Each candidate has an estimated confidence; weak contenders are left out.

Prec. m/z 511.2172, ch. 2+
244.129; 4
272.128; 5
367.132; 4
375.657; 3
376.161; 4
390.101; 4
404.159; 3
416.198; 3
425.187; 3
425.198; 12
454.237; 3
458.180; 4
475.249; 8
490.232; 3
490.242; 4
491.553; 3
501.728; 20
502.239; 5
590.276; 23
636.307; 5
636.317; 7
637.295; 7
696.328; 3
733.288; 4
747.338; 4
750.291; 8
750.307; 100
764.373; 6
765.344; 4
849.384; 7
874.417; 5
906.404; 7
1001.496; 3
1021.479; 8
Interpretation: DGVC(+57.02)DNVDK
Confidence in the match: 99%
Calculated monoisotopic mass: 1020.4182 Da; Bond coverage: 5 of 8; Neutral mass: 1020.420 Da; Residues the ladder does not order: N6-K9
Ions assigned: y4 475.249; y5 590.276; y6 750.307; y6 2+ 375.657; y7 849.384; y7 2+ 425.187; y8 906.404; b3 272.128; y6-NH3 733.288; a3 244.129

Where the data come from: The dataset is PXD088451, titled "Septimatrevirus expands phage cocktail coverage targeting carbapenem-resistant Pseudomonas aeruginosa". Enzyme: trypsin. Note that the instrument was timsTOF HT.